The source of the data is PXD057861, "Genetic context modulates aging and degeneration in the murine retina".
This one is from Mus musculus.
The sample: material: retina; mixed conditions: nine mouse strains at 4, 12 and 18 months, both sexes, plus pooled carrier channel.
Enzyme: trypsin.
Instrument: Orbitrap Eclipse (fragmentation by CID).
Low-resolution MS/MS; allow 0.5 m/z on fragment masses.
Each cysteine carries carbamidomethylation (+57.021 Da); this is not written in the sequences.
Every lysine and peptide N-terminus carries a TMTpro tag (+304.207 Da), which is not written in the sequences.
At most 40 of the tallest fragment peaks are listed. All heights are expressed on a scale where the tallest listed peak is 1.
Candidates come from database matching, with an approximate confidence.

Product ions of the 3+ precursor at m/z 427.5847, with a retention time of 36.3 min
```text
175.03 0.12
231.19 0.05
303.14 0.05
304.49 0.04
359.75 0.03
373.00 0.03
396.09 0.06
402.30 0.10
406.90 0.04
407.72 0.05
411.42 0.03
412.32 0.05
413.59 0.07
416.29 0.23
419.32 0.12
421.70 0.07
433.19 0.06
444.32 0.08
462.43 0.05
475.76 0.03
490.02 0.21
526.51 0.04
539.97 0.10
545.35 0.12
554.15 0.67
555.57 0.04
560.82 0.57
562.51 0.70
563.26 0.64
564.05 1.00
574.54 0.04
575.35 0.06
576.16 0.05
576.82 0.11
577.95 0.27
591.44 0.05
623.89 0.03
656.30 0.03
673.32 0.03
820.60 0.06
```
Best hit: RFQELQR
Assignment confidence: high, 99%
Mods: only the fixed ones
Calculated mass: 1279.7322 Da
Precursor mass error: +0.1 ppm
Explained intensity: 26%
Source protein: Phosphoribosylformylglycinamidine synthase (Pfas, Q5SUR0)
Observed mass: 1279.732 Da
Annotated peaks: {"y1": 175.03, "b1++": 231.19, "y2": 303.14, "y3": 416.29, "b5++": 490.02, "y4": 545.35, "b6++": 554.15, "b2-NH3": 591.44, "y5": 673.32, "y6": 820.60}